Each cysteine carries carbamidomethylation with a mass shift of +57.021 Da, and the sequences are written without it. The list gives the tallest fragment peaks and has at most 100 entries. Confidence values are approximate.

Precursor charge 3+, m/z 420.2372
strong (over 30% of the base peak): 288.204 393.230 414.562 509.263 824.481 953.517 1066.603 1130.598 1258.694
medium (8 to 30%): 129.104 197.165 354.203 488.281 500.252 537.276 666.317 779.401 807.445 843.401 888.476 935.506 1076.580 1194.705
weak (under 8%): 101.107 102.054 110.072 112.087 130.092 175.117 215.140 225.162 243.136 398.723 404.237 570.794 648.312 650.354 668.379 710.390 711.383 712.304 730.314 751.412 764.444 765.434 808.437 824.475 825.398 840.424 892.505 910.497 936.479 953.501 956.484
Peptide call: KIEPM(+15.99)RAELR
ID confidence: 0.98
Alternative assignments: nothing close
Chemical formula: C53H95N17O16S | Mass error: +2.7 ppm | Matched intensity: 60% | Backbone bonds with an ion: 6 of 9 | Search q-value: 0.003
Peak annotations: 175.12 y1 | 288.20 y2 | 488.28 y4 | 888.48 y7 | 509.26 y8^2 | 1130.60 y9 | 824.48 y7-64 | 953.52 y8-64 | 500.25 y8-18^2 | 1066.60 y9-64 | 225.16 b2-17 | 354.20 b3-17 | 953.50 b8-18 | 101.11 a1 | 414.56 precursor-17^3 | 1258.69 precursor | 102.05 imm(E) | 112.09 imm(R-17)

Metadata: Taxonomy: Cyprinus carpio. The sample: material: skin mucus; treatment: Ichthyophthirius multifiliis exposure by cohabitation; time: 1 day post-exposure; group: exposed 1 day. The peptides come from proteins digested with trypsin. Spectra from TripleTOF 5600.